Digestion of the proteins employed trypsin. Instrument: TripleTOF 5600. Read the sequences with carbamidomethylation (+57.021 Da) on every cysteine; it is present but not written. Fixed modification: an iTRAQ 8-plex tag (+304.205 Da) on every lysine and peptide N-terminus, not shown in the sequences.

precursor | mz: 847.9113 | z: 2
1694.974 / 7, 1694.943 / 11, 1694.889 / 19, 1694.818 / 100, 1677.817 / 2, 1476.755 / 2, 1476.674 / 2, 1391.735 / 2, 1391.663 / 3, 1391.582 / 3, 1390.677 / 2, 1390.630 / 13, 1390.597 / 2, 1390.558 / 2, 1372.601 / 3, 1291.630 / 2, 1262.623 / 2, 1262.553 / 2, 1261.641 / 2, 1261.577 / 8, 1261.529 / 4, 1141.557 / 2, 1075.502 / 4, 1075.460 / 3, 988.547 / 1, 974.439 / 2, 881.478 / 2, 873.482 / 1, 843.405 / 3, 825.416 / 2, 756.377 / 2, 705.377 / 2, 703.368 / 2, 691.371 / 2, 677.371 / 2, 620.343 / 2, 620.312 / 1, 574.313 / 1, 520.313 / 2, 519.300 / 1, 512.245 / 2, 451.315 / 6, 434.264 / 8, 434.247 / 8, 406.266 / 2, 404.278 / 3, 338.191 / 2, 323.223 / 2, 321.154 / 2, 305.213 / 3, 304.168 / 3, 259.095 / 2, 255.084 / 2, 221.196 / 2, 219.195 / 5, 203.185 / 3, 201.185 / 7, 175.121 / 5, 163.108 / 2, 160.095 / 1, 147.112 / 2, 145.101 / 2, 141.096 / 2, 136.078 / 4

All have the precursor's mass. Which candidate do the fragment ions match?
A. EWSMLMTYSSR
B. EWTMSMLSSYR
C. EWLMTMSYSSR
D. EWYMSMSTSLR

(B)

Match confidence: very strong, 99%
Annotation: 136.078 = immonium Y, 175.121 = y1, 304.168 = y5-H2O++, 305.213 = cleaved tag, 321.154 = y2-NH3, 338.191 = y2, 406.266 = a1, 434.247 = b1, 512.245 = y4, 620.343 = b2, 703.368 = b3-H2O, 756.377 = y6, 825.416 = y7-H2O, 843.405 = y7, 974.439 = y8, 1075.502 = y9, 1261.577 = y10, 1694.818 = p